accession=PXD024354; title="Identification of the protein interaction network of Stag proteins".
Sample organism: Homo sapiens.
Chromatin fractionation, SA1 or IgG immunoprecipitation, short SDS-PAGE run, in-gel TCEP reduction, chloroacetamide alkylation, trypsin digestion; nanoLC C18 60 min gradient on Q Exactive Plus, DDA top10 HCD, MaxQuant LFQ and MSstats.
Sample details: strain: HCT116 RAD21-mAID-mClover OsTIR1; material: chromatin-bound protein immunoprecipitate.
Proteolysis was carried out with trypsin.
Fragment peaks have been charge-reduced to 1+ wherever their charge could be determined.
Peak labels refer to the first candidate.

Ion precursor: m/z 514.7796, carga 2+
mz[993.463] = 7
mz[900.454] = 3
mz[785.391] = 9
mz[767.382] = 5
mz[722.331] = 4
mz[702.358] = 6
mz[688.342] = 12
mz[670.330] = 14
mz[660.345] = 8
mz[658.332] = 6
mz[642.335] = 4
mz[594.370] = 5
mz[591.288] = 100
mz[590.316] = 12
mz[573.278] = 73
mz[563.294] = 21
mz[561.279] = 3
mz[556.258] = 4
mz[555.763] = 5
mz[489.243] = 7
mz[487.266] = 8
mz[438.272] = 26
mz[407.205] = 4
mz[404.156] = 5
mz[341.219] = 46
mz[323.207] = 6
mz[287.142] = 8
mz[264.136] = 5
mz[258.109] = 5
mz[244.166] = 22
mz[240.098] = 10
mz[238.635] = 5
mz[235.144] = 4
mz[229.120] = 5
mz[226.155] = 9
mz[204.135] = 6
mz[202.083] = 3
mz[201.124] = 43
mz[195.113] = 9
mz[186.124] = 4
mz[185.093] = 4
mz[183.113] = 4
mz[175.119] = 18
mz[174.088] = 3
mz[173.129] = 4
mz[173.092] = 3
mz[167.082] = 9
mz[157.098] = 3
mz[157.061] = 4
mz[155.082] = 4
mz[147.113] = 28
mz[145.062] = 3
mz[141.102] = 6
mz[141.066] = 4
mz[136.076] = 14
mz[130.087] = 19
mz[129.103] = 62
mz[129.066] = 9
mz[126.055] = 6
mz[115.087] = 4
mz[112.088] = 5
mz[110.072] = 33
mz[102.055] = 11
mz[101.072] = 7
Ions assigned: immonium R-NH3 112.088, y1-H2O 129.103, y1-NH3 130.087, immonium Y 136.076, y1 147.113, SP-CO internal 157.098, SP-H2O internal 167.082, SP internal 185.093, PP internal 195.113, y2-H2O 226.155, y2 244.166, b5-H2O^2 287.142, y3-H2O 323.207, y3 341.219, b3 407.205, y4 438.272, a5 563.294, b5-H2O 573.278, b5 591.288, a6 660.345, b6-H2O 670.330, b6 688.342, b7-H2O 767.382, b7 785.391
Sequence: RYSPSPPPK, 0.99
Calculated mass: 1027.5451 Da | Precursor error: -0.4 ppm | Species: Homo sapiens | Order taken from the database: R1-S3, P4-S5